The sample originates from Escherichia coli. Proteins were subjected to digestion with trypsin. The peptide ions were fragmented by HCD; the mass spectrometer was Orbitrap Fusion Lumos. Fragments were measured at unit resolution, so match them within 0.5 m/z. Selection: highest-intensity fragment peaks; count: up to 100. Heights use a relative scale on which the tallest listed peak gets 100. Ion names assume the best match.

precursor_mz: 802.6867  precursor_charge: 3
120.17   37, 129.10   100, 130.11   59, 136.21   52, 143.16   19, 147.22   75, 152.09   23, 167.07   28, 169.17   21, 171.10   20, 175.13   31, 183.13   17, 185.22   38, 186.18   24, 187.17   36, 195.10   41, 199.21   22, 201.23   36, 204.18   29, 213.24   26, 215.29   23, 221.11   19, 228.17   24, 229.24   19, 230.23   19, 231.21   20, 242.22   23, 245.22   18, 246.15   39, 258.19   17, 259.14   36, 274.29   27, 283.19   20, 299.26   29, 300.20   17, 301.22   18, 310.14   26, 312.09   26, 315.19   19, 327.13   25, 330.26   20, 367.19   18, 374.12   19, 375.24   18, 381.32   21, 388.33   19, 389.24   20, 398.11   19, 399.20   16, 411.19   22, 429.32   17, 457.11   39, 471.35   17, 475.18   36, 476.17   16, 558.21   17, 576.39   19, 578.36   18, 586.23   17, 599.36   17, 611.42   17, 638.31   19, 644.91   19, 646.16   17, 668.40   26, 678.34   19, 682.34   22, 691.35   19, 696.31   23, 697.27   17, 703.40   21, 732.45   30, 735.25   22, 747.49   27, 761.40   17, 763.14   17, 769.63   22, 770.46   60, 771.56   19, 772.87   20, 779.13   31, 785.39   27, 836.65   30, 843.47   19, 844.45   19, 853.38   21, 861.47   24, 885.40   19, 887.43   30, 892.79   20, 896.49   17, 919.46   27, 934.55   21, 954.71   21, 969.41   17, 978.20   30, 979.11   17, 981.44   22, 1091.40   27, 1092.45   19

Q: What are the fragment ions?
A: y1 = 147.22, y2 = 246.15, y4 = 388.33, y6 = 638.31, y7 = 785.39, y13++ = 779.13, y14++ = 836.65, b2 = 259.14, b3 = 374.12, b4 = 475.18, b6 = 735.25, y1-H2O = 129.10, y2-H2O = 228.17, y3-H2O = 299.26, b4-H2O = 457.11, b8-H2O = 969.41, a2 = 231.21, imm. F = 120.17, imm. Y = 136.21

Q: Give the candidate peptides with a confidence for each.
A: [-17.0265]-QM[+15.9949]DTFIDHDRDM[+15.9949]TFSYAAVK 99%

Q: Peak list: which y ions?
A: y1, y2, y4, y6, y7, y13 and y14.

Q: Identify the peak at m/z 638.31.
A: The ion y6 gives the peak at m/z 638.31; it corresponds to the last 6 residues (SYAAVK), charge 1+.

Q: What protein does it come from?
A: Ribonucleoside-diphosphate reductase 1 subunit alpha (nrdA, P00452), residues 130 to 149.